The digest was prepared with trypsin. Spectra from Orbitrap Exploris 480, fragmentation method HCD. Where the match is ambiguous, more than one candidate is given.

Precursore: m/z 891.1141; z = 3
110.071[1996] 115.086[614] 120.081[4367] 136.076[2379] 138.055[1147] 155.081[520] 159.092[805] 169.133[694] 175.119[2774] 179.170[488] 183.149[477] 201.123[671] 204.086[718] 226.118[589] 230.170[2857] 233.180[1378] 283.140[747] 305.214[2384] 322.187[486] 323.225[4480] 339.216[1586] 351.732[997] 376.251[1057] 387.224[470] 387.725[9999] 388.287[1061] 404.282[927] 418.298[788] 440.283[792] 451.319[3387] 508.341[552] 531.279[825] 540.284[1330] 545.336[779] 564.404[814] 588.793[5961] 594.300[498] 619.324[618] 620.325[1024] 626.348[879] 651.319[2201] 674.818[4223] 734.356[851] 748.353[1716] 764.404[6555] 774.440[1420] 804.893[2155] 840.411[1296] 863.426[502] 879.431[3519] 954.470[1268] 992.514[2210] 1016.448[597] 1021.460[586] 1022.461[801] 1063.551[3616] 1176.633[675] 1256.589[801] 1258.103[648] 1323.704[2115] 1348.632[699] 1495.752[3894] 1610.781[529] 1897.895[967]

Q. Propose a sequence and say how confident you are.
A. [+304.2071]-RTPDGTEN[+0.9840]GDFLALDLGGTNFR (confident, 99%)

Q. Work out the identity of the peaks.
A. Imm-F 120.081; y1 175.119; whole tag 305.214; y2 322.187; b4^2 387.725; b7^2 531.279; b2-NH3 545.336; b8^2 588.793; y5 594.300; y6 651.319; b10^2 674.818; b11^2 748.353; y7 764.404; b4 774.440; b12^2 804.893; b13^2 840.411; y8 879.431; b15^2 954.470; y9 992.514; y10 1063.551; y11 1176.633; y12 1323.704; b10 1348.632; y14 1495.752; y15 1610.781; y18 1897.895

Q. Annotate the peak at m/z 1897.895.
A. The annotation at m/z 1897.895 is y18, which stands for the last 18 residues (GTENGDFLALDLGGTNFR), charge 1+.